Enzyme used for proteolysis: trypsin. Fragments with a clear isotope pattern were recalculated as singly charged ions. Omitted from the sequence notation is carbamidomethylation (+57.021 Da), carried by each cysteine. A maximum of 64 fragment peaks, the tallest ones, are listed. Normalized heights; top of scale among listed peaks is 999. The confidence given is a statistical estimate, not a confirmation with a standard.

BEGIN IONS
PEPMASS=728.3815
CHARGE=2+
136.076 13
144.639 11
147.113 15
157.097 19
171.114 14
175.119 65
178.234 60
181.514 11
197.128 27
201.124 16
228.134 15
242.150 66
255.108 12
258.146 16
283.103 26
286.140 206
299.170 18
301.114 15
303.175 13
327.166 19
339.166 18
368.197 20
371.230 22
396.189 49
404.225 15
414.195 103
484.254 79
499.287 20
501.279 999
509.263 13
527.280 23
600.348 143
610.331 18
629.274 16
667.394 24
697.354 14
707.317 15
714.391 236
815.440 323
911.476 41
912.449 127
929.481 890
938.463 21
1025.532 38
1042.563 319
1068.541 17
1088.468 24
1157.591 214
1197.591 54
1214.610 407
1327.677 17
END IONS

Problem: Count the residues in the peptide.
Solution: 14 residues.

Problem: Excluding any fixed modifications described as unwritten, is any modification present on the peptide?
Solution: None.

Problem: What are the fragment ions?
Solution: y1 +R at 175.119; y2 +Q at 303.175; y3 +T at 404.225; y4 +P at 501.279; y5 +V at 600.348; y6 +N at 714.391; y7 +T at 815.440; y8 +N at 929.481; y9 +I at 1042.563; y10 +D at 1157.591; y11 +G at 1214.610; b3 +GAL at 242.150; b4 +G at 299.170; b5 +D at 414.195; b6 +I at 527.280; y4-17 at 484.254; y6-17 at 697.354; y8-18 at 911.476; y8-17 at 912.449; y9-17 at 1025.532; y11-17 at 1197.591; b5-18 at 396.189; b10-17 at 938.463; a6 at 499.287; internal-LG at 171.114; internal-VP at 197.128; internal-IN at 228.134; internal-LGD at 286.140; internal-PTQ at 327.166

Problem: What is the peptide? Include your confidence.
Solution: GALGDINTNVPTQR - near certain, 99%